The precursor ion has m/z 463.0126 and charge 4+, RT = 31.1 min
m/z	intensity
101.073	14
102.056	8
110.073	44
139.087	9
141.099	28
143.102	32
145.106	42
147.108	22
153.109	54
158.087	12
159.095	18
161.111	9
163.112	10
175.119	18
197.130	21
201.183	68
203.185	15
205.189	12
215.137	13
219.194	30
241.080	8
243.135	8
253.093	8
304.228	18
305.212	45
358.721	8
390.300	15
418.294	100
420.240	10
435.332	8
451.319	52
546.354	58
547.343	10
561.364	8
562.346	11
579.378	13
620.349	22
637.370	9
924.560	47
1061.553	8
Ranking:
1) [iTRAQ8plex]-LQLEETDHQK[iTRAQ8plex], probability 0.99
Calculated monoisotopic mass: 1848.0203 Da
Intensity explained: 41%
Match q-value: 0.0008
Source protein: Plectin (PLEC, Q15149)
Location: 2330-2339
Species: Homo sapiens
Fragment assignments:
101.073: Q immonium
102.056: E immonium
110.073: H immonium
305.212: cleaved tag
358.721: y3++
390.300: a1
418.294: b1
451.319: y1
546.354: b2
561.364: y2-H2O
562.346: y2-NH3
579.378: y2
1061.553: y6

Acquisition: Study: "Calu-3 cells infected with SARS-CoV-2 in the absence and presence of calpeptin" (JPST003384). The analysed material came from Homo sapiens. Conditions of this sample: strain: Calu-3; material: cells. enzyme=trypsin. The instrument was TripleTOF 5600.